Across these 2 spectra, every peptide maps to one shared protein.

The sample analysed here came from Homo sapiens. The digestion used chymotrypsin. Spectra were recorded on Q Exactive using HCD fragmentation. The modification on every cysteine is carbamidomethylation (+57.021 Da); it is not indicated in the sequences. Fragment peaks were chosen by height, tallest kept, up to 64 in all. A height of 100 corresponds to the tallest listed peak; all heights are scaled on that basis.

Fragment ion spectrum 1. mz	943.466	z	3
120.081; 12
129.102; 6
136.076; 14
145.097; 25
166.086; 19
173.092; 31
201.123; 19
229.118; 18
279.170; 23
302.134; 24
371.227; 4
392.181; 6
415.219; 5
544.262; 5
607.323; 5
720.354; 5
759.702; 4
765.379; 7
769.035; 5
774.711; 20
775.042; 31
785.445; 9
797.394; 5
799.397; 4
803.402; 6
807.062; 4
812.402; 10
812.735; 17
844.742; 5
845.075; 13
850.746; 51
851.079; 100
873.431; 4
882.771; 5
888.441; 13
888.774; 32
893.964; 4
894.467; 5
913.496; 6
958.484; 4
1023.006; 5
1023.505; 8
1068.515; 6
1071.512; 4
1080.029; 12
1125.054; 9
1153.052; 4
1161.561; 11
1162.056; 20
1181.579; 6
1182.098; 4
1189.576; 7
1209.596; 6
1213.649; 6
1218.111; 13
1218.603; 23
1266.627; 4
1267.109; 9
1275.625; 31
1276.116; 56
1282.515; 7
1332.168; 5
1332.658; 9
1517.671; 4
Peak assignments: {"166.086": "y(1)", "279.170": "y(2)", "173.092": "b(2)", "302.134": "b(3)", "415.219": "b(4)", "544.262": "b(5)", "785.445": "b(7)", "913.496": "b(8)", "1213.649": "b(11)", "607.323": "b(11)^2", "893.964": "b(16)^2", "958.484": "b(17)^2", "1023.006": "b(18)^2", "1080.029": "b(19)^2", "1161.561": "b(20)^2", "1218.111": "b(21)^2", "1275.625": "b(22)^2", "1332.168": "b(23)^2", "1071.512": "b(19)-NH3^2", "1153.052": "b(20)-NH3^2", "1209.596": "b(21)-NH3^2", "1267.109": "b(22)-NH3^2", "145.097": "a(2)", "371.227": "int IEK", "392.181": "int YLD", "120.081": "imm F", "136.076": "imm Y", "894.467": "b(16)^2 isotope", "1023.505": "b(18)^2 isotope", "1162.056": "b(20)^2 isotope", "1218.603": "b(21)^2 isotope", "1276.116": "b(22)^2 isotope", "1332.658": "b(23)^2 isotope"}
Peptide matches:
1) TAEIEKIQKGDSKKDDEENYLDLF - 99%

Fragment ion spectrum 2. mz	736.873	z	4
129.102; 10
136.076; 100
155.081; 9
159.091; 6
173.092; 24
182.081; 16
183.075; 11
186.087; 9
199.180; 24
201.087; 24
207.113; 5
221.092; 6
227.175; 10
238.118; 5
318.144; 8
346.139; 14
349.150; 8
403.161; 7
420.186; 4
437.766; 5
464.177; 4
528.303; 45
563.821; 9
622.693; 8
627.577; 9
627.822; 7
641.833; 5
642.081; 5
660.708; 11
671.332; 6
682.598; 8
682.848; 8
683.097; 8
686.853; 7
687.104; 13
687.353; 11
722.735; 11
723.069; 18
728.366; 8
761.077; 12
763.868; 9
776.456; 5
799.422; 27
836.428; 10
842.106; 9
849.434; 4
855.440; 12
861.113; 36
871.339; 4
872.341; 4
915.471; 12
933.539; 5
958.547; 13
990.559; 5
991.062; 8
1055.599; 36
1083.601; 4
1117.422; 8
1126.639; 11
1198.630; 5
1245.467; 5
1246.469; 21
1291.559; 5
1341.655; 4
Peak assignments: {"182.081": "y(1)", "958.547": "y(9)", "1055.599": "y(10)", "528.303": "y(10)^2", "1126.639": "y(11)", "563.821": "y(11)^2", "776.456": "y(15)^2", "933.539": "y(18)^2", "622.693": "y(18)^3", "990.559": "y(19)^2", "660.708": "y(19)^3", "1083.601": "y(20)^2", "722.735": "y(20)^3", "761.077": "y(21)^3", "1198.630": "y(22)^2", "799.422": "y(22)^3", "842.106": "y(23)^3", "861.113": "y(24)^3", "915.471": "y(25)^3", "686.853": "y(25)^4", "201.087": "b(2)", "183.075": "b(2)-H2O", "346.139": "b(3)-H2O", "403.161": "b(4)-H2O", "173.092": "a(2)", "186.087": "int GQ", "221.092": "int YG", "349.150": "int YGQ", "420.186": "int AYGQ", "464.177": "int YGQD", "136.076": "imm Y", "159.091": "imm W", "687.104": "y(25)^4 isotope", "687.353": "y(25)^4 2nd isotope", "723.069": "y(20)^3 isotope", "991.062": "y(19)^2 isotope"}
Peptide matches:
1) EAYGQDDWNGTRPSLKAPPARPVKGAY - 99%

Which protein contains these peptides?
KH domain-containing, RNA-binding, signal transduction-associated protein 1 (KHDRBS1, Q07666).

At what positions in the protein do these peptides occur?
TAEIEKIQKGDSKKDDEENYLDLF (126-149), EAYGQDDWNGTRPSLKAPPARPVKGAY (409-435).

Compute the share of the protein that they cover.
covered=51; length=443 residues; coverage=12%